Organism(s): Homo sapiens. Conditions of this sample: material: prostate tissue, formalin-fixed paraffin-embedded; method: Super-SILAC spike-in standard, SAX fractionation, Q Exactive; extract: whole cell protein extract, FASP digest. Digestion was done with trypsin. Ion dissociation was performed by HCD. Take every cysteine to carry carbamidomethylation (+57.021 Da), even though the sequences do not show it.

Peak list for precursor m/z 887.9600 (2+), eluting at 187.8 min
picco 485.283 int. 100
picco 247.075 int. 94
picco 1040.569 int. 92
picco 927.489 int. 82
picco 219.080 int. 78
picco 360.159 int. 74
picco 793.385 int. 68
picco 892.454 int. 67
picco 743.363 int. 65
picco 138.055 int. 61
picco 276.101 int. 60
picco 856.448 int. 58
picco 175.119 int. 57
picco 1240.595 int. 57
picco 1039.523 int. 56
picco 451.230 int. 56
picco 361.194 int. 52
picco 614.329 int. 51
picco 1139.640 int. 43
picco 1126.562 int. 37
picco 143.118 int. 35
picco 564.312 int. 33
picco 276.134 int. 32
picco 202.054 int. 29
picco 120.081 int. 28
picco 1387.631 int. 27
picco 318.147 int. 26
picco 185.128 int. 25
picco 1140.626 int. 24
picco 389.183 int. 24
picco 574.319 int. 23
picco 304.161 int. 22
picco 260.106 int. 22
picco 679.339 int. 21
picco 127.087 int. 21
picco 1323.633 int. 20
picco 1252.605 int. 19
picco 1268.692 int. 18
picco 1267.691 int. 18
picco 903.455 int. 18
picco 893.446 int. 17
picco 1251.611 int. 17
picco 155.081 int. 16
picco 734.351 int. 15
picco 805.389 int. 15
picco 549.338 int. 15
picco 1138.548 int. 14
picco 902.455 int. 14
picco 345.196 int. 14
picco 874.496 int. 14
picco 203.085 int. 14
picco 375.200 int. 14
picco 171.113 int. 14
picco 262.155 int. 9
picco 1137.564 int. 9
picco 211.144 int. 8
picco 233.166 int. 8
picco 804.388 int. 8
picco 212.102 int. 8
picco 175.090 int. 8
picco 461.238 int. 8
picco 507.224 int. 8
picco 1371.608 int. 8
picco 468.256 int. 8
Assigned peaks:
* 175.119 = y1
* 485.283 = y4
* 614.329 = y5
* 743.363 = y6
* 856.448 = y7
* 927.489 = y8
* 1040.569 = y9
* 1139.640 = y10
* 1267.691 = y11
* 247.075 = b2
* 360.159 = b3
* 507.224 = b4
* 734.351 = b6
* 468.256 = y4-NH3
* 219.080 = a2
* 185.128 = int. LA
* 212.102 = int. PN
* 276.134 = int. FQ
* 375.200 = int. FQV
* 120.081 = imm(F)
* 1268.692 = y11 13C
Match: DMLFQVLALEEPNVR selected as M+1
Match probability: 90%
Molecular formula: C79H128N20O24S
Intensity explained: 47%
Cleavages seen: 11 of 14
From protein: Sepiapterin reductase (SPR, P35270)
Protein positions: 178-192
Taxon: Homo sapiens
Measured neutral mass: 1773.905 Da (M+1 peak)
Residues whose order the peaks leave open: D1-M2, P12-V14